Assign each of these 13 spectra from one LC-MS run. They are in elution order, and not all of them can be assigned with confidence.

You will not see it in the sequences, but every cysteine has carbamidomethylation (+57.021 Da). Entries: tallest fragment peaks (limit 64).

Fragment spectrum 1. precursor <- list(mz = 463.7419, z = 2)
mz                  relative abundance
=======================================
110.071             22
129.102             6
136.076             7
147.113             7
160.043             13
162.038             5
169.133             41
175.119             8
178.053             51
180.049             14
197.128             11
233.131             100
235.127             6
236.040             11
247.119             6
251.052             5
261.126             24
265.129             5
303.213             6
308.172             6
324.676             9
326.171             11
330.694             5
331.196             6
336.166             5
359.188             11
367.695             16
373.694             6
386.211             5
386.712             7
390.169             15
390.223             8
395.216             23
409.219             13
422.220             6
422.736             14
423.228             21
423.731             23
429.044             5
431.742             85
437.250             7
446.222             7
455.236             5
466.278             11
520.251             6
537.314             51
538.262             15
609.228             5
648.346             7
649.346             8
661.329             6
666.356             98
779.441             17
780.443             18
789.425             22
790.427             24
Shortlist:
* M[+15.9949]LEAYRK | 99%
Modifications: oxidation on M1 | Intensity explained: 50% | Backbone bonds with an ion: 6 of 6 | Residues the ladder does not order: none
Ion assignments:
m/z 129.102: y(1)-18
m/z 136.076: imm(Y)
m/z 147.113: y(1)
m/z 197.128: b(2)-64
m/z 233.131: a(2)
m/z 261.126: b(2)
m/z 303.213: y(2)
m/z 324.676: y(5)-18(2+)
m/z 326.171: b(3)-64
m/z 390.169: b(3)
m/z 390.223: y(6)(2+)
m/z 431.742: precursor-64(2+)
m/z 466.278: y(3)
m/z 520.251: internal-EAYR
m/z 537.314: y(4)
m/z 648.346: y(5)-18
m/z 666.356: y(5)
m/z 779.441: y(6)

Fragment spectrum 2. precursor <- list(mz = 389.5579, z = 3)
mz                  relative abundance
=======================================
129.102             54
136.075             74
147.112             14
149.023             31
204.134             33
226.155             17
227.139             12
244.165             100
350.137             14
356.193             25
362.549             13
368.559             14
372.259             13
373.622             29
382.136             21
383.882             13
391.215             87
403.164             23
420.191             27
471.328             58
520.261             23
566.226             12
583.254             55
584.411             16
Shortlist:
* KGSM[+15.9949]YIVKPK | 99%
Modifications: oxidation on M4 | Intensity explained: 66% | Backbone bonds with an ion: 6 of 9 | Residues the ladder does not order: K1-M4
Ion assignments:
m/z 129.102: y(1)-18
m/z 136.075: imm(Y)
m/z 147.112: y(1)
m/z 226.155: y(2)-18
m/z 227.139: y(2)-17
m/z 244.165: y(2)
m/z 356.193: b(4)-64
m/z 372.259: y(3)
m/z 383.882: precursor-17(3+)
m/z 403.164: b(4)-17
m/z 420.191: b(4)
m/z 471.328: y(4)
m/z 566.226: b(5)-17
m/z 583.254: b(5)
m/z 584.411: y(5)

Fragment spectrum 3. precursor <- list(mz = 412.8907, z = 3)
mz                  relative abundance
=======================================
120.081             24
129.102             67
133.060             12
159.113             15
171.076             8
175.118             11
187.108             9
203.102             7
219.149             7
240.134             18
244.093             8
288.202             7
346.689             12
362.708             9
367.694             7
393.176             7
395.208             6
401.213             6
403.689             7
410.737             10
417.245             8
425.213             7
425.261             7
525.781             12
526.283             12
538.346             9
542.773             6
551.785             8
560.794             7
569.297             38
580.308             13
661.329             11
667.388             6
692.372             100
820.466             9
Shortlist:
* VSTEKPGISYR | 99%
Modifications: none | Intensity explained: 46% | Backbone bonds with an ion: 6 of 10 | Residues the ladder does not order: T3-E4, P6-I8, S9-Y10
Ion assignments:
m/z 159.113: a(2)
m/z 175.118: y(1)
m/z 187.108: b(2)
m/z 346.689: y(6)(2+)
m/z 410.737: y(7)(2+)
m/z 425.213: y(3)
m/z 525.781: y(9)(2+)
m/z 526.283: y(9)(2+) iso1
m/z 569.297: y(10)(2+)
m/z 692.372: y(6)
m/z 820.466: y(7)

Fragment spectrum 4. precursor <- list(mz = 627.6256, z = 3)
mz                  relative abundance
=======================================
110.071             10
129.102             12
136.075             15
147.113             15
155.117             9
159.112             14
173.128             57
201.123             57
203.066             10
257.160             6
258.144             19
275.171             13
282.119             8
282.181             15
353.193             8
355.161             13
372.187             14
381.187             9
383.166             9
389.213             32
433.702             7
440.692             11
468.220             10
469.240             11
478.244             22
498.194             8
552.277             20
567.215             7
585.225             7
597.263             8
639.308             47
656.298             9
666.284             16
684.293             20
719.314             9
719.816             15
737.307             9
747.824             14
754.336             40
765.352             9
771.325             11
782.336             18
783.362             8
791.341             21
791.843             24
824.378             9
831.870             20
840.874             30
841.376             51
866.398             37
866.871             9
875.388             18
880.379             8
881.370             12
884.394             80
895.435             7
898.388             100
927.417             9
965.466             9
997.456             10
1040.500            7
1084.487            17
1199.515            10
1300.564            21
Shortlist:
* LSVSGHTDSVGSDSYNQK | 99%
Modifications: none | Intensity explained: 75% | Backbone bonds with an ion: 16 of 17 | Residues the ladder does not order: L1-S2
Ion assignments:
m/z 110.071: imm(H)
m/z 129.102: y(1)-18
m/z 136.075: imm(Y)
m/z 147.113: y(1)
m/z 173.128: a(2)
m/z 201.123: b(2)
m/z 203.066: internal-DS
m/z 257.160: y(2)-18
m/z 258.144: y(2)-17
m/z 275.171: y(2)
m/z 282.119: internal-SGH
m/z 282.181: b(3)-18
m/z 372.187: y(3)-17
m/z 381.187: internal-VSGH
m/z 383.166: internal-SGHT
m/z 389.213: y(3)
m/z 433.702: b(9)-18(2+)
m/z 440.692: y(8)-18(2+)
m/z 552.277: y(4)
m/z 639.308: y(5)
m/z 656.298: b(14)-18(2+)
m/z 719.314: y(13)(2+)
m/z 719.816: y(13)(2+) iso1
m/z 737.307: y(6)-17
m/z 747.824: y(14)(2+)
m/z 754.336: y(6)
m/z 782.336: y(15)-18(2+)
m/z 791.341: y(15)(2+)
m/z 791.843: y(15)(2+) iso1
m/z 831.870: y(16)-18(2+)
m/z 840.874: y(16)(2+)
m/z 841.376: y(16)(2+) iso1
m/z 866.398: b(9)-18
m/z 875.388: y(17)-18(2+)
m/z 880.379: y(8)-18
m/z 881.370: y(8)-17
m/z 898.388: y(8)
m/z 965.466: b(10)-18
m/z 997.456: y(9)
m/z 1040.500: b(11)
m/z 1084.487: y(10)
m/z 1199.515: y(11)
m/z 1300.564: y(12)

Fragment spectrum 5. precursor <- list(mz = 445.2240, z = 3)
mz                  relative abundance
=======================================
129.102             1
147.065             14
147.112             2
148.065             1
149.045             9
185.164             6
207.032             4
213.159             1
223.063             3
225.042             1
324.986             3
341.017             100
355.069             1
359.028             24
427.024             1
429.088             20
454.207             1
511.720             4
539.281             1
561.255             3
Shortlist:
* LVVDCAHGATYK | 90%
Modifications: only the fixed ones | Intensity explained: 9% | Backbone bonds with an ion: 5 of 11 | Residues the ladder does not order: L1-V2, C5-H7, G8-Y11
Ion assignments:
m/z 129.102: y(1)-18
m/z 147.112: y(1)
m/z 185.164: a(2)
m/z 213.159: b(2)
m/z 454.207: y(8)(2+)
m/z 511.720: y(9)(2+)
m/z 539.281: y(5)
m/z 561.255: y(10)(2+)

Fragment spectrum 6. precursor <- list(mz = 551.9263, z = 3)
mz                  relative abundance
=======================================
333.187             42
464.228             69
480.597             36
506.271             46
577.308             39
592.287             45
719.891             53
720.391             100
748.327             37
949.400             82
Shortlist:
* ARFDEESNLQMASR | 90%
Modifications: none | Intensity explained: 50% | Backbone bonds with an ion: 5 of 13 | Residues the ladder does not order: A1-E6, S7-N8, A12-R14
Ion assignments:
m/z 333.187: y(3)
m/z 464.228: y(4)
m/z 592.287: y(5)
m/z 748.327: b(6)
m/z 949.400: b(8)

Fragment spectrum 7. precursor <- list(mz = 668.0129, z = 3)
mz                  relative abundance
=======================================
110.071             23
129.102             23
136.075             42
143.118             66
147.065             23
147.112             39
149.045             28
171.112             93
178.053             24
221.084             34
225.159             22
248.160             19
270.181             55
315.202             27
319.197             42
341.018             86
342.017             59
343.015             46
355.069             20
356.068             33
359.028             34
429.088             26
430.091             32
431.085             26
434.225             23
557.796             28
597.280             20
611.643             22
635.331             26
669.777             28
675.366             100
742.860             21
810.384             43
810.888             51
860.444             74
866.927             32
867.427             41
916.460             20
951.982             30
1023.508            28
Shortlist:
* VAVLHDKDTYGQGLADATK | 99%
Modifications: none | Intensity explained: 56% | Backbone bonds with an ion: 11 of 18 | Residues the ladder does not order: H5-T9, G11-Q12, G13-A15
Ion assignments:
m/z 110.071: imm(H)
m/z 129.102: y(1)-18
m/z 136.075: imm(Y)
m/z 143.118: a(2)
m/z 147.112: y(1)
m/z 171.112: b(2)
m/z 248.160: y(2)
m/z 270.181: b(3)
m/z 319.197: y(3)
m/z 434.225: y(4)
m/z 675.366: y(7)
m/z 810.384: y(15)(2+)
m/z 810.888: y(15)(2+) iso1
m/z 860.444: y(9)
m/z 866.927: y(16)(2+)
m/z 867.427: y(16)(2+) iso1
m/z 916.460: y(17)(2+)
m/z 951.982: y(18)(2+)
m/z 1023.508: y(10)

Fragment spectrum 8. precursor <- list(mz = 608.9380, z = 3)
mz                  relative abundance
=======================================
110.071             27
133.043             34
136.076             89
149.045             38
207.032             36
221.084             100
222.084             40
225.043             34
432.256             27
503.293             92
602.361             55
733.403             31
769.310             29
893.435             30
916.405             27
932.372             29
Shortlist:
* TGHTDEAGYCMVASAVR | 90%
Modifications: only the fixed ones | Intensity explained: 62% | Backbone bonds with an ion: 6 of 16 | Residues the ladder does not order: T1-G8, S14-R17
Ion assignments:
m/z 110.071: imm(H)
m/z 133.043: imm(C(cam))
m/z 136.076: imm(Y)
m/z 432.256: y(4)
m/z 503.293: y(5)
m/z 602.361: y(6)
m/z 733.403: y(7)
m/z 769.310: b(8)
m/z 893.435: y(8)
m/z 932.372: b(9)

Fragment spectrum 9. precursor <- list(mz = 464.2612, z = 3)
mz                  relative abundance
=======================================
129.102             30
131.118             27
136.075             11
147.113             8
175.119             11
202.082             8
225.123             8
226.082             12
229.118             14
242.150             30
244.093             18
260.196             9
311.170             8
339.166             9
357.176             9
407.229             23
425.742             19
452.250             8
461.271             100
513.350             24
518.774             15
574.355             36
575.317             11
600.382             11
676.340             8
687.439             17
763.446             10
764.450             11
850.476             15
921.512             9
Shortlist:
* LQLDASYSPIKR | 99%
Modifications: none | Intensity explained: 36% | Backbone bonds with an ion: 8 of 11 | Residues the ladder does not order: L1-Q2, P9-K11
Ion assignments:
m/z 136.075: imm(Y)
m/z 175.119: y(1)
m/z 225.123: b(2)-17
m/z 242.150: b(2)
m/z 357.176: internal-QLD
m/z 425.742: y(7)(2+)
m/z 452.250: b(4)-18
m/z 513.350: y(4)
m/z 518.774: y(9)(2+)
m/z 575.317: y(10)(2+)
m/z 600.382: y(5)
m/z 763.446: y(6)
m/z 850.476: y(7)
m/z 921.512: y(8)

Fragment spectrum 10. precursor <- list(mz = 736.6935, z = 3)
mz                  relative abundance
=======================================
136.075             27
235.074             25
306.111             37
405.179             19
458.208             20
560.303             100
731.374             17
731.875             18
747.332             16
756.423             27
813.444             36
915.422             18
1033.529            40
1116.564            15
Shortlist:
* SM[+15.9949]AVAGVDPAIM[+15.9949]GYGPVPSTQK | 90%
Modifications: oxidation on M2 and oxidation on M12 | Intensity explained: 100% | Backbone bonds with an ion: 9 of 21 | Residues the ladder does not order: S1-M2, A5-D8, P9-A10, I11-M12, G13-Y14, P16-V17, P18-K22
Ion assignments:
m/z 136.075: imm(Y)
m/z 235.074: b(2)
m/z 306.111: b(3)
m/z 405.179: b(4)
m/z 458.208: b(5)-18
m/z 560.303: y(5)
m/z 731.374: y(14)(2+)
m/z 731.875: y(14)(2+) iso1
m/z 747.332: b(8)
m/z 756.423: y(7)
m/z 813.444: y(8)
m/z 915.422: b(10)
m/z 1033.529: y(10)
m/z 1116.564: y(11)-64

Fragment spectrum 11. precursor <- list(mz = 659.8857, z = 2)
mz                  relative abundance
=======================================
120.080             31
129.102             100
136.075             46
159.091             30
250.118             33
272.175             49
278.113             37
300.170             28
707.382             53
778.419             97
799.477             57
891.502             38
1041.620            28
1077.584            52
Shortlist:
* KIWLAGIGAYAR | 75%
* KIWLAGLGAYAR | 15%
Ion assignments, taking the likeliest candidate:
m/z 136.075: imm(Y)
m/z 159.091: imm(W)
m/z 272.175: internal-IW-28
m/z 300.170: internal-IW
m/z 707.382: y(7)
m/z 778.419: y(8)
m/z 891.502: y(9)
m/z 1077.584: y(10)

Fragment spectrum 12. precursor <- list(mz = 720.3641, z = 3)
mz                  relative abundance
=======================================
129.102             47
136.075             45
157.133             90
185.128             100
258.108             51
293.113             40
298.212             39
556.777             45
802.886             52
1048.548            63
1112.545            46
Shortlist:
* ALIQESIYEPFM[+15.9949]AEVM[+15.9949]KK | 60%
Ion assignments:
m/z 129.102: y(1)-18
m/z 136.075: imm(Y)
m/z 157.133: a(2)
m/z 185.128: b(2)
m/z 258.108: internal-QE
m/z 293.113: internal-YE
m/z 298.212: b(3)
m/z 556.777: y(9)(2+)
m/z 802.886: y(13)(2+)
m/z 1048.548: y(9)-64
m/z 1112.545: y(9)

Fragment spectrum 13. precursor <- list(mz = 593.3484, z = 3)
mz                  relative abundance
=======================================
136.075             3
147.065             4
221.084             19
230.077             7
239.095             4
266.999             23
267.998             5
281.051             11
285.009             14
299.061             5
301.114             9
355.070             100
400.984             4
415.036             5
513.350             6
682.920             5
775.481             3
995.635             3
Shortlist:
* NDAILNAALQQIPLKR | 90%
Modifications: none | Intensity explained: 13% | Backbone bonds with an ion: 5 of 15 | Residues the ladder does not order: N1-D2, L5-A8, L9-I12, P13-R16
Ion assignments:
m/z 230.077: b(2)
m/z 301.114: b(3)
m/z 513.350: y(4)
m/z 682.920: y(12)(2+)
m/z 995.635: y(8)

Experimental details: Sample conditions: material: biological traces on historical clothing; extract: SDS-PAGE single band, trypsin digest. The protease used was trypsin. Instrument = Orbitrap Astral.